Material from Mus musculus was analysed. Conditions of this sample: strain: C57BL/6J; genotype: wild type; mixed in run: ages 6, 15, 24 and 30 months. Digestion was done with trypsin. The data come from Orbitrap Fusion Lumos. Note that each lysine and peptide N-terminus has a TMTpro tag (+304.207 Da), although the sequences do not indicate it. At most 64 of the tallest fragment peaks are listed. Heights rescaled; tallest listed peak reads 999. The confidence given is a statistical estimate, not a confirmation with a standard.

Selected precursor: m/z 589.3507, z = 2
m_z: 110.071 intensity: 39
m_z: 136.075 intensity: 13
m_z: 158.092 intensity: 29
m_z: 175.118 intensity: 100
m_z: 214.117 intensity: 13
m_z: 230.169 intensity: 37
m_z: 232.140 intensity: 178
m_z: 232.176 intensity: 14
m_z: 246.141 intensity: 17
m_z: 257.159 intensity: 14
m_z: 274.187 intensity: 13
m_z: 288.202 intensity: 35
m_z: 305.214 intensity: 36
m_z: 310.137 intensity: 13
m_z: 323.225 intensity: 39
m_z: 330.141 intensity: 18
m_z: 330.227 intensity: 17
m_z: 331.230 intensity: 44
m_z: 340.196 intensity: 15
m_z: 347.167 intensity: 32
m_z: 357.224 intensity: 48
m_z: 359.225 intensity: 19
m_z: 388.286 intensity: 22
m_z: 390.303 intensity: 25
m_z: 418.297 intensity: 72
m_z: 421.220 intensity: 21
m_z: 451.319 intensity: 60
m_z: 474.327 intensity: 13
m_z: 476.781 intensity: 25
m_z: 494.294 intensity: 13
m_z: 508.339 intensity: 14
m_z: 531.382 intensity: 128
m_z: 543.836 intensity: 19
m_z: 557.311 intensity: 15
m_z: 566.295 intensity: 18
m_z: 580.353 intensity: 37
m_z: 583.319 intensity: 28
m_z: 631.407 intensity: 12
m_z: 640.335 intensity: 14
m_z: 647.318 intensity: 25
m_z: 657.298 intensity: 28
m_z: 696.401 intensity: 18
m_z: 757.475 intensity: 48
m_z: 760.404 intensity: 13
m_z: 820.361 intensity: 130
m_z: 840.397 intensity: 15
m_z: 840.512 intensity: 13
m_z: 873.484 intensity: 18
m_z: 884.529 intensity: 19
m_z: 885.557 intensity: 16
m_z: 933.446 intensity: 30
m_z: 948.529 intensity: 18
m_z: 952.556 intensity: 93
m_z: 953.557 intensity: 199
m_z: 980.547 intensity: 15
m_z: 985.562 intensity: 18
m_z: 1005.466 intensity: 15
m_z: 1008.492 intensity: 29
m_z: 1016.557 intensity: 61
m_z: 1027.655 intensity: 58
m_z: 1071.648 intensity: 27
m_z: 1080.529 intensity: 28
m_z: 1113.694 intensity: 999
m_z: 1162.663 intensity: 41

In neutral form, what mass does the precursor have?
First m/z − 1.00728, then × 2: 1176.687 Da.

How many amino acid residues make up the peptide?
Peptide length = 7 residues.

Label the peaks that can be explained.
175.118 y1 +R, 274.187 y2 +V, 421.220 y3 +M(ox), 647.318 y5 +PE, 760.404 y6 +L, 418.297 b1 +L, 531.382 b2 +L, 757.475 b4 +PE, 158.092 y1-NH3, 257.159 y2-NH3, 357.224 y3-CH4SO, 583.319 y5-CH4SO, 696.401 y6-CH4SO, 840.512 b5-CH4SO, 985.562 b6-H2O, 390.303 a1, 305.214 whole tag

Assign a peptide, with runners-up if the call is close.
* LLPEM(ox)VR (0.98)

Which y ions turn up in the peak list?
y1, y2, y3, y5 and y6.

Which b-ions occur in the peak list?
b1, b2 and b4.

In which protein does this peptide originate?
GDP-fucose protein O-fucosyltransferase 2 (Pofut2, Q8VHI3), residues 345 to 351.